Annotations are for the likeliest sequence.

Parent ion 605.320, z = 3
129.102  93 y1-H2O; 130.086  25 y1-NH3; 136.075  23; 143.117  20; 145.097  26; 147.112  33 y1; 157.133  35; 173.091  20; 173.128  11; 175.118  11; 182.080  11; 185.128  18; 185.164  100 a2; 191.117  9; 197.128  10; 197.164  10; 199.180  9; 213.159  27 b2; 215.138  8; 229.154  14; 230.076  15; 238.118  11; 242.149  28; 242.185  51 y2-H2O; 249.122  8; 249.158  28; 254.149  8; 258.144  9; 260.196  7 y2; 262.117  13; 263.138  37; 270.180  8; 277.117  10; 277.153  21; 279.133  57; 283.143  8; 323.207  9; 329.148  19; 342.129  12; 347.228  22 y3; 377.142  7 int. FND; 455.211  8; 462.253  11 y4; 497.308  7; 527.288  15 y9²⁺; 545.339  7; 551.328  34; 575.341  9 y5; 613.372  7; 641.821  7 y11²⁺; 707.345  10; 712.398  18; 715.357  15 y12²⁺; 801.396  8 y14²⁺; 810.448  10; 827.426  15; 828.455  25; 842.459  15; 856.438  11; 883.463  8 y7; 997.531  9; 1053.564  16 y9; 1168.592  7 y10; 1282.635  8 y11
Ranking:
1) VITAFNDGLNH(+57.02)LDSLK	toss-up

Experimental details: The protease used was trypsin. Peptide fragmentation: HCD.